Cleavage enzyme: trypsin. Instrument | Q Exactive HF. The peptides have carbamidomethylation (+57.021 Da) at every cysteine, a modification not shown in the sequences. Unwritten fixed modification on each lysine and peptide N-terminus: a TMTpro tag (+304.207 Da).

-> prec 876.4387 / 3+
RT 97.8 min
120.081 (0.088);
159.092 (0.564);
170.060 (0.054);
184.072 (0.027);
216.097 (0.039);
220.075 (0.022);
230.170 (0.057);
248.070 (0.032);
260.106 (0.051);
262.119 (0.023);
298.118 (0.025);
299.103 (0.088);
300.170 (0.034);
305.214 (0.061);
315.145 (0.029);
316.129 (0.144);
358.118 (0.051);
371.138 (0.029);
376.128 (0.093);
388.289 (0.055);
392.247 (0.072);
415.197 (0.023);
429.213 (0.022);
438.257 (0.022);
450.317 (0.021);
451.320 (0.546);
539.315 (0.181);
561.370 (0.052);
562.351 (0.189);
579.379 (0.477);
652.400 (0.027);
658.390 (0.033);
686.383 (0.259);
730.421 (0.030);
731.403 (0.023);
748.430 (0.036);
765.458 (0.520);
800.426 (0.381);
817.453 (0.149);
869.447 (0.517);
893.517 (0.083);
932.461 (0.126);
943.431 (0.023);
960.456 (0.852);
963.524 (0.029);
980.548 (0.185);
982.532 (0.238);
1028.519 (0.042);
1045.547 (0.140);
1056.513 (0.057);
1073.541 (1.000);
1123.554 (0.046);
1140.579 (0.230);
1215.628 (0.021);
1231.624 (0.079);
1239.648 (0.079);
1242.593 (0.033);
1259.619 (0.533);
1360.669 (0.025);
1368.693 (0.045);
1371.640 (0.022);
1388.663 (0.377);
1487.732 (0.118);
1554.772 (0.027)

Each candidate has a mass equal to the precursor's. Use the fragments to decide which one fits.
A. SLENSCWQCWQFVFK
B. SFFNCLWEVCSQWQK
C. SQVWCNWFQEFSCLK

Option B.

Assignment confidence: 99%
Annotated peaks:
120.081	F immonium
159.092	W immonium
216.097	SQ internal
220.075	CS-CO internal
248.070	CS internal
260.106	VC internal
262.119	FN internal
298.118	WE-H2O internal
300.170	LW internal
305.214	whole tag
315.145	QW internal
316.129	WE internal
358.118	CSQ-H2O internal
376.128	CSQ internal
392.247	b1
415.197	WEV internal
429.213	LWE internal
451.320	y1
539.315	b2
561.370	y2-H2O
562.351	y2-NH3
579.379	y2
658.390	a3
686.383	b3
748.430	y3-NH3
765.458	y3
800.426	b4
893.517	y4
932.461	a5
943.431	b5-NH3
960.456	b5
963.524	y5-NH3
980.548	y5
1045.547	a6
1056.513	b6-NH3
1073.541	b6
1123.554	y6-NH3
1140.579	y6
1231.624	a7
1239.648	y7
1242.593	b7-NH3
1259.619	b7
1360.669	a8
1368.693	y8
1371.640	b8-NH3
1388.663	b8
1487.732	b9
1554.772	y9